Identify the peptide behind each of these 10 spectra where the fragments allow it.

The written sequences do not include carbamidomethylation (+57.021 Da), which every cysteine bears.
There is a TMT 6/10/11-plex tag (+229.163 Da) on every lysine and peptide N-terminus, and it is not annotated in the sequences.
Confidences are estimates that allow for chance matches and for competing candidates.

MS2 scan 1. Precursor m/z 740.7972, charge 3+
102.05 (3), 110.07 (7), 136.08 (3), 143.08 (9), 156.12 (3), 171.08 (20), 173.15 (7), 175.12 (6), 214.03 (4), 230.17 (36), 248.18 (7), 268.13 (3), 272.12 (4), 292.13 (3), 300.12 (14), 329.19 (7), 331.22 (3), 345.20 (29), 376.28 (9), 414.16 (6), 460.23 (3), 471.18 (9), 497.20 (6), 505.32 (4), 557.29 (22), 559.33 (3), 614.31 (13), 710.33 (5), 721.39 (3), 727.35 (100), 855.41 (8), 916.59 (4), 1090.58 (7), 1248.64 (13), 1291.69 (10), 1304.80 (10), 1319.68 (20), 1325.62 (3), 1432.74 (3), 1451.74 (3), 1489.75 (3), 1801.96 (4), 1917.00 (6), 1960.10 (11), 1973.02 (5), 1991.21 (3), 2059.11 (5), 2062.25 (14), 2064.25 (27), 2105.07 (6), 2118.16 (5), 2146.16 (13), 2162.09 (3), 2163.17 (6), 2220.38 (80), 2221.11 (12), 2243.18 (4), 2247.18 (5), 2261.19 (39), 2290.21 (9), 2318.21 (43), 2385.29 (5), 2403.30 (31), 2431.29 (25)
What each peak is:
376.28,y1 +K
505.32,y2 +E
1304.80,y7
331.22,b1 +T
559.33,b3 +VE
916.59,b4 +K
2220.38,precursor
102.05,E immonium
230.17,whole tag
First choice: TVEKPPKFTEK
Posterior probability: 90%
Theoretical neutral mass: 2219.3701 Da
Bonds covered: 5 of 10

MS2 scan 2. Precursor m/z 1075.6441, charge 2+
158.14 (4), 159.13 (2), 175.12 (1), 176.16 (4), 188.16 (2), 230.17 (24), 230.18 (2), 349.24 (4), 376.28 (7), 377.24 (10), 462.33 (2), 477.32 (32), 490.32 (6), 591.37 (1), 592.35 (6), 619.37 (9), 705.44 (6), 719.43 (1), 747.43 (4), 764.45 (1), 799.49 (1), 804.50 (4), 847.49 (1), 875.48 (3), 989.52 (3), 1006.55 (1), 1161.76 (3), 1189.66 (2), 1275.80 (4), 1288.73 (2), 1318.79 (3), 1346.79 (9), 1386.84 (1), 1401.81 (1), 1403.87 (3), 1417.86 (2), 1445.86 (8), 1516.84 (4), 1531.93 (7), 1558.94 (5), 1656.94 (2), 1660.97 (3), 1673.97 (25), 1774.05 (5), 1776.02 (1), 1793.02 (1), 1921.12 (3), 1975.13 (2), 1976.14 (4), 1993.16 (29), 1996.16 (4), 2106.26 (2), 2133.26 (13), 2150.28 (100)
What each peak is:
376.28,y1 +K
477.32,y2 +T
592.35,y3 +D
705.44,y4 +L
804.50,y5 +V
1161.76,y6 +K
1275.80,y7 +N
1403.87,y8 +Q
1531.93,y9 +Q
1660.97,y10 +E
1774.05,y11 +L
377.24,b1 +F
490.32,b2 +L
619.37,b3 +E
747.43,b4 +Q
875.48,b5 +Q
989.52,b6 +N
1346.79,b7 +K
1445.86,b8 +V
1558.94,b9 +L
1673.97,b10 +D
1386.84,y8-NH3
1656.94,b10-NH3
349.24,a1
462.33,a2
591.37,a3
719.43,a4
847.49,a5
1318.79,a7
1417.86,a8
2150.28,precursor
230.17,whole tag
First choice: FLEQQNKVLDTK
Posterior probability: 99%
Theoretical neutral mass: 2149.2715 Da
Bonds covered: 11 of 11

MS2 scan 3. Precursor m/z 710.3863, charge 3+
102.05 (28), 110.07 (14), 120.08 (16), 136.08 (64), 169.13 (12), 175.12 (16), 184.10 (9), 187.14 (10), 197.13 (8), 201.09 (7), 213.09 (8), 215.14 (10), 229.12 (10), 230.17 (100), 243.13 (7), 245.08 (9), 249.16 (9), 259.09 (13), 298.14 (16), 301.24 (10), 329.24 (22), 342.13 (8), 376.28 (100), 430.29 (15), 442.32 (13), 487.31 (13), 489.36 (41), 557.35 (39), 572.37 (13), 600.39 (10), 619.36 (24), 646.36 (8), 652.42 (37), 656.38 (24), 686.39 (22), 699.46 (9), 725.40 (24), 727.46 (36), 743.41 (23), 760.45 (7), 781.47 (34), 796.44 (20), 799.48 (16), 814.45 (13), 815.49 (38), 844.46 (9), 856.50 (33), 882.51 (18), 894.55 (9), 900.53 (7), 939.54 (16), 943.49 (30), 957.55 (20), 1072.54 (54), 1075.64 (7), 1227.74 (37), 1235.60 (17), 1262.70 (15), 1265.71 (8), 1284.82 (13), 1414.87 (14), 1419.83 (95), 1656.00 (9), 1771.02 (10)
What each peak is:
376.28,y1 +K
489.36,y2 +L
652.42,y3 +Y
781.47,y4 +E
894.55,y5 +I
430.29,b2 +LS
656.38,b4 +PE
743.41,b5 +S
814.45,b6 +A
943.49,b7 +E
1072.54,b8 +E
1235.60,b9 +Y
725.40,b5-H2O
796.44,b6-H2O
102.05,E immonium
136.08,Y immonium
230.17,whole tag
First choice: LSPESAEEYIEYLK
Posterior probability: 99%
Theoretical neutral mass: 2128.1345 Da
Bonds covered: 11 of 13

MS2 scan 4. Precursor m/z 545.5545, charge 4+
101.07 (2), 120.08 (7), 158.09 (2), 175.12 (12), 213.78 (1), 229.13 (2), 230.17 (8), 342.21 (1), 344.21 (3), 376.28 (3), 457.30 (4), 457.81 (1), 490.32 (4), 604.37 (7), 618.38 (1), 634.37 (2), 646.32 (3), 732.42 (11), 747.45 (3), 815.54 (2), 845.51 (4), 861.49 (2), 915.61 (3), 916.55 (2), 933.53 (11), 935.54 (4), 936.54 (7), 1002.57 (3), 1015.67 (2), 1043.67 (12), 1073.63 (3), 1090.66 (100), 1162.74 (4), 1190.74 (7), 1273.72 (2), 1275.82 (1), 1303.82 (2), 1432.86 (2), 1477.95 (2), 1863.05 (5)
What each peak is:
376.28,y1 +K
1002.57,y7
1273.72,y10 +GTI
646.32,b4
120.08,F immonium
230.17,whole tag
First choice: TGEEIFGTIGMRPNAK
Posterior probability: 90%
Theoretical neutral mass: 2178.1873 Da
Bonds covered: 4 of 15

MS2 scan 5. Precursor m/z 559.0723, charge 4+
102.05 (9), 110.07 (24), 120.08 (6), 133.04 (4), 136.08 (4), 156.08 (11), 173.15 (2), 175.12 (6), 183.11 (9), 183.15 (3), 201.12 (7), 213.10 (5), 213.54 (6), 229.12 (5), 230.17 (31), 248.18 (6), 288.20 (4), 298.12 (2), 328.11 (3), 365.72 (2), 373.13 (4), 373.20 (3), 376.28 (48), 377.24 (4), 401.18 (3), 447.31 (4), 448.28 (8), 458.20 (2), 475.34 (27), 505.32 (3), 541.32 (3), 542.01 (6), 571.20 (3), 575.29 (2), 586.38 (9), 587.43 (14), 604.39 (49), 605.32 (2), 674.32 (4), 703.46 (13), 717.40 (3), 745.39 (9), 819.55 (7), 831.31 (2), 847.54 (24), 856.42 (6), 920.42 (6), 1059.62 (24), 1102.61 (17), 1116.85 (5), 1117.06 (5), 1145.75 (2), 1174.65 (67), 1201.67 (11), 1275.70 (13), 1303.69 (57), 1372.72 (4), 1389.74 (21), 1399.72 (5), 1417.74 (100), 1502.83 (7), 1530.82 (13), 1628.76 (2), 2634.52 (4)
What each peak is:
376.28,y1 +K
475.34,y2 +V
604.39,y3 +E
703.46,y4 +V
587.43,b1 +K
847.54,b3 +PY
1059.62,b5 +PD
1174.65,b6 +D
1303.69,b7 +E
1417.74,b8 +N
1530.82,b9 +L
586.38,y3-H2O
1399.72,b8-H2O
819.55,a3
1275.70,a7
1389.74,a8
1502.83,a9
201.12,internal VE-CO
229.12,internal VE
328.11,internal PDD
571.20,internal PDDEN
102.05,E immonium
136.08,Y immonium
230.17,whole tag
First choice: KPYPDDENLVEVK
Posterior probability: 99%
Theoretical neutral mass: 2232.2610 Da
Bonds covered: 10 of 12

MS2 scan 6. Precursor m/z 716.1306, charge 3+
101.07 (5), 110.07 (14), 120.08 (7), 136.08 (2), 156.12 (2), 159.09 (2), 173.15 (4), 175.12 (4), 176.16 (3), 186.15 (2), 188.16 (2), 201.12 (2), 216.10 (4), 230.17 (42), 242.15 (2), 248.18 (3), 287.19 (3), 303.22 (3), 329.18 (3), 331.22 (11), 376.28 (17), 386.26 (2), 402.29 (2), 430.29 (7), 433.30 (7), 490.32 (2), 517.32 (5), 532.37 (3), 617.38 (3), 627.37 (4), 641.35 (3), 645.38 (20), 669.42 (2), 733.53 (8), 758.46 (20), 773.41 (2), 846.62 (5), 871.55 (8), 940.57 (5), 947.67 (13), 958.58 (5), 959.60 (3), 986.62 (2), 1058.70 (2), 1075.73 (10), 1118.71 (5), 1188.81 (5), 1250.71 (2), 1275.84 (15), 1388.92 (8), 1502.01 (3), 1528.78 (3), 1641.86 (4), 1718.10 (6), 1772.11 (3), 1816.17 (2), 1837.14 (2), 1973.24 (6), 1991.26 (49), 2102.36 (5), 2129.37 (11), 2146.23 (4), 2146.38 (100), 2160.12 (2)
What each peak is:
376.28,y1 +K
733.53,y2 +K
846.62,y3 +L
947.67,y4 +T
1075.73,y5 +Q
1188.81,y6 +L
1275.84,y7 +S
1388.92,y8 +I
1502.01,y9 +I
1816.17,y12 +VSQ
331.22,b1 +T
430.29,b2 +V
517.32,b3 +S
645.38,b4 +Q
758.46,b5 +I
871.55,b6 +I
958.58,b7 +S
1058.70,y5-NH3
627.37,b4-H2O
940.57,b7-H2O
303.22,a1
402.29,a2
617.38,a4
2146.38,precursor
329.18,internal SQI
101.07,Q immonium
230.17,whole tag
First choice: TVSQIISLQTLKK
Posterior probability: 99%
Theoretical neutral mass: 2145.3705 Da
Bonds covered: 12 of 12

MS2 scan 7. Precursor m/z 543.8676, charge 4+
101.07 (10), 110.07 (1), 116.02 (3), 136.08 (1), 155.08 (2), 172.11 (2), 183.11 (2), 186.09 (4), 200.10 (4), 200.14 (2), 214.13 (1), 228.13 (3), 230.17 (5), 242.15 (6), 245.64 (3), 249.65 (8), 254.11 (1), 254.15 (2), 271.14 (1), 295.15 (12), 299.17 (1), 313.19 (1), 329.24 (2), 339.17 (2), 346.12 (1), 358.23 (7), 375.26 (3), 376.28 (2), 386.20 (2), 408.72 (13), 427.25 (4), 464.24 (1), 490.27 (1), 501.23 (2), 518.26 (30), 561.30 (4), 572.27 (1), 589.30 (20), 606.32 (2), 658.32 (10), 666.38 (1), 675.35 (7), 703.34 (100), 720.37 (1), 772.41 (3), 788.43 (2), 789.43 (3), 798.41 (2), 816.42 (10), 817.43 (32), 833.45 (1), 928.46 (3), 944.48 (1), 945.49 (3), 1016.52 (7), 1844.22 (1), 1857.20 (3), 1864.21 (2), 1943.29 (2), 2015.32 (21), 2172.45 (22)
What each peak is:
376.28,y1 +K
1844.22,y10
329.24,b1 +V
2172.45,precursor
230.17,whole tag
First choice: VVVKEVVKVEK
Posterior probability: 60%

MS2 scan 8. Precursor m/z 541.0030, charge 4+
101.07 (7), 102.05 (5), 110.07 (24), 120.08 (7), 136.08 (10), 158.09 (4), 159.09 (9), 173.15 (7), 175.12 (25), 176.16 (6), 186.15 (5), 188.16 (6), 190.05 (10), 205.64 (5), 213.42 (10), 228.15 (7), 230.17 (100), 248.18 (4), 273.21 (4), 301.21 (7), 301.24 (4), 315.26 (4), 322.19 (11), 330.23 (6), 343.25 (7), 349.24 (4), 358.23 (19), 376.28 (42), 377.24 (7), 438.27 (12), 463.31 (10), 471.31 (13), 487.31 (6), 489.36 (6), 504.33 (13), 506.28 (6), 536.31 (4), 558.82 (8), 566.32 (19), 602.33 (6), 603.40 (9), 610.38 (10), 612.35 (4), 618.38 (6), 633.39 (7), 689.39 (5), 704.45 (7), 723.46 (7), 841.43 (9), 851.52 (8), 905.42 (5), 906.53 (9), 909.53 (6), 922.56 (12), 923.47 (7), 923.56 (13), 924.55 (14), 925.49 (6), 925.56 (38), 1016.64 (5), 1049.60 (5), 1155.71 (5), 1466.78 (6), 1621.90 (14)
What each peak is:
175.12,y1 +R
301.21,b1 +A
438.27,b2 +H
566.32,b3 +Q
158.09,y1-NH3
273.21,a1
101.07,Q immonium
102.05,E immonium
110.07,H immonium
136.08,Y immonium
159.09,W immonium
230.17,whole tag
First choice: AHQLVM[Oxidation]EGYNWCHDR
Posterior probability: 90%
Theoretical neutral mass: 2159.9832 Da
Bonds covered: 4 of 14

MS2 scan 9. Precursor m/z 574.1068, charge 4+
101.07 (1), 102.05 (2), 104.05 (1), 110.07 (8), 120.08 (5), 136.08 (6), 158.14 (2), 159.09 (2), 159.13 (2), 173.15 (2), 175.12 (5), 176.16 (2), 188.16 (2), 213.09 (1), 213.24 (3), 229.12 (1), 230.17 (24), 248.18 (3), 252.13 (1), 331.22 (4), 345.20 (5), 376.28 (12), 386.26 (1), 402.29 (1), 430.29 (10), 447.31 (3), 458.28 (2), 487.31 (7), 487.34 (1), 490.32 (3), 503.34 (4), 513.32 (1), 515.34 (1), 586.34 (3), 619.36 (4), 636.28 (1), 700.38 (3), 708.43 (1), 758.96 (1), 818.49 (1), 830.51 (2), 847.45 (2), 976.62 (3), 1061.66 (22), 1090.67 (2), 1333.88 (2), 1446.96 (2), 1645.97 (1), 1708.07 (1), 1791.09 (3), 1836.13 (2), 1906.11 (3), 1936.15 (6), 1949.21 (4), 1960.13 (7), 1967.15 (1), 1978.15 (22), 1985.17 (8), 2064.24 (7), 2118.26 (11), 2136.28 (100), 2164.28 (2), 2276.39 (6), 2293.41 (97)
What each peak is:
376.28,y1 +K
490.32,y2 +N
619.36,y3 +E
976.62,y4 +K
1333.88,y5 +K
1446.96,y6 +L
1708.07,y8 +NF
1836.13,y9 +Q
1949.21,y10 +L
345.20,b1 +D
458.28,b2 +L
586.34,b3 +Q
700.38,b4 +N
847.45,b5 +F
430.29,a2
2293.41,precursor
101.07,Q immonium
102.05,E immonium
120.08,F immonium
230.17,whole tag
First choice: DLQNFLKKENK
Posterior probability: 90%
Theoretical neutral mass: 2292.3977 Da
Bonds covered: 10 of 10

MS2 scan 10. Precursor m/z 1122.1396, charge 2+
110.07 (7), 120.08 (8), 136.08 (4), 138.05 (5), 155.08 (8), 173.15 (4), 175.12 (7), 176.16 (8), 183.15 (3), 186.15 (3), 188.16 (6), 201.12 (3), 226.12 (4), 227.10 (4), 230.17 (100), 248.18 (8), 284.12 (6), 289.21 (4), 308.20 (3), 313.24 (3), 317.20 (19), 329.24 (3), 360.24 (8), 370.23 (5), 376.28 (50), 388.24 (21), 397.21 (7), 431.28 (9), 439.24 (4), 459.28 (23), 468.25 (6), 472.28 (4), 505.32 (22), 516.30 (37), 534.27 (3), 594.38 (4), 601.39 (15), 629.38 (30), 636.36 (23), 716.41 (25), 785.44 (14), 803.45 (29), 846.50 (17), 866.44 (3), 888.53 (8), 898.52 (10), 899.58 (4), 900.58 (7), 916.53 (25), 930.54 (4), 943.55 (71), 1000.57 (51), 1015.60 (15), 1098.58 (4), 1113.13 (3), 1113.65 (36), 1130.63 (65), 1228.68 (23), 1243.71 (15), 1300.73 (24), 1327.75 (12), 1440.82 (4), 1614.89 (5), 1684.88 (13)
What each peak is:
376.28,y1 +K
505.32,y2 +E
636.36,y3 +M
846.50,y5 +PL
943.55,y6 +P
1000.57,y7 +G
1113.65,y8 +L
1228.68,y9 +D
1327.75,y10 +V
1440.82,y11 +L
1614.89,y13 +SS
317.20,b1 +S
388.24,b2 +A
459.28,b3 +A
516.30,b4 +G
629.38,b5 +L
716.41,b6 +S
803.45,b7 +S
916.53,b8 +L
1015.60,b9 +V
1130.63,b10 +D
1243.71,b11 +L
1300.73,b12 +G
370.23,b2-H2O
785.44,b7-H2O
898.52,b8-H2O
289.21,a1
360.24,a2
431.28,a3
601.39,a5
888.53,a8
1113.13,precursor-H2O^2
155.08,internal GP
201.12,internal LS
308.20,internal PPL
439.24,internal PPLM
230.17,whole tag
First choice: SAAGLSSLVDLGPPLMEK
Posterior probability: 99%
Theoretical neutral mass: 2242.2649 Da
Bonds covered: 16 of 17

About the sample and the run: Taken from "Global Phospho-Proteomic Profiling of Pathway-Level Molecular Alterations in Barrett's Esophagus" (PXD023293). The sample material stems from Homo sapiens. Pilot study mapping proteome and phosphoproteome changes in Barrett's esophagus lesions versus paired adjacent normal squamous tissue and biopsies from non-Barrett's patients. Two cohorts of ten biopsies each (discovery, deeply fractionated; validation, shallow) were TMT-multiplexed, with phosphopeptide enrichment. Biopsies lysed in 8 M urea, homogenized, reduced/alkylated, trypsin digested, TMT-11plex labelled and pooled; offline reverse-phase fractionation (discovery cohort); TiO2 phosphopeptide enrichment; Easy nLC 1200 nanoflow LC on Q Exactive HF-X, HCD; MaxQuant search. The protease used was trypsin. The mass spectrometer used for acquisition was Q Exactive HF-X. Note that fragments of known charge are reported as if singly charged.